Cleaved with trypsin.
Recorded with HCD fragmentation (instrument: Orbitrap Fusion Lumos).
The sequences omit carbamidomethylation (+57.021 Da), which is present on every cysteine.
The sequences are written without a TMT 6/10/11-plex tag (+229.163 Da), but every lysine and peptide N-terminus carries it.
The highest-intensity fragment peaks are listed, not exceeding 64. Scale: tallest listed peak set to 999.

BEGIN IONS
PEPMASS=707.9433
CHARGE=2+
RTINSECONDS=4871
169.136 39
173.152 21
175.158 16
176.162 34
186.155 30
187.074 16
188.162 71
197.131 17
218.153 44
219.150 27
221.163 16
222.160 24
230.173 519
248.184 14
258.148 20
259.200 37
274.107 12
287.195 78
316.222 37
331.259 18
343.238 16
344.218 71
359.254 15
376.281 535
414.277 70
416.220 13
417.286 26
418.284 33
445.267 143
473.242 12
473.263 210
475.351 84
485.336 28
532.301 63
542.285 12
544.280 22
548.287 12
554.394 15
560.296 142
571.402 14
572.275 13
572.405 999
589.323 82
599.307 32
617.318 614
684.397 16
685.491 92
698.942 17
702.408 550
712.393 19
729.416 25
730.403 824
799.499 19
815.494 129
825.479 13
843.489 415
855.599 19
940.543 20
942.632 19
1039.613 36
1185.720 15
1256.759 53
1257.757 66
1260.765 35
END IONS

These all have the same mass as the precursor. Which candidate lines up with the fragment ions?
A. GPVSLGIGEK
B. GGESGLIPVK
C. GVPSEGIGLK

B fits best. Matches (b and y ions) = 3 for A, 15 for B and 3 for C.

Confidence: 99%
Fragment annotation:
| m/z | ion |
|---|---|
| 169.136 | internal PV-CO |
| 187.074 | internal GE |
| 197.131 | internal PV |
| 230.173 | intact tag |
| 258.148 | internal SGL |
| 259.200 | a1 |
| 274.107 | internal GES |
| 287.195 | b1 |
| 316.222 | a2 |
| 344.218 | b2 |
| 359.254 | y1-NH3 |
| 376.281 | y1 |
| 445.267 | a3 |
| 473.263 | b3 |
| 475.351 | y2 |
| 532.301 | a4 |
| 542.285 | b4-H2O |
| 554.394 | y3-H2O |
| 560.296 | b4 |
| 572.405 | y3 |
| 589.323 | a5 |
| 599.307 | b5-H2O |
| 617.318 | b5 |
| 685.491 | y4 |
| 698.942 | precursor-H2O++ |
| 702.408 | a6 |
| 712.393 | b6-H2O |
| 730.403 | b6 |
| 815.494 | a7 |
| 825.479 | b7-H2O |
| 843.489 | b7 |
| 855.599 | y6 |
| 940.543 | b8 |
| 942.632 | y7 |
| 1039.613 | b9 |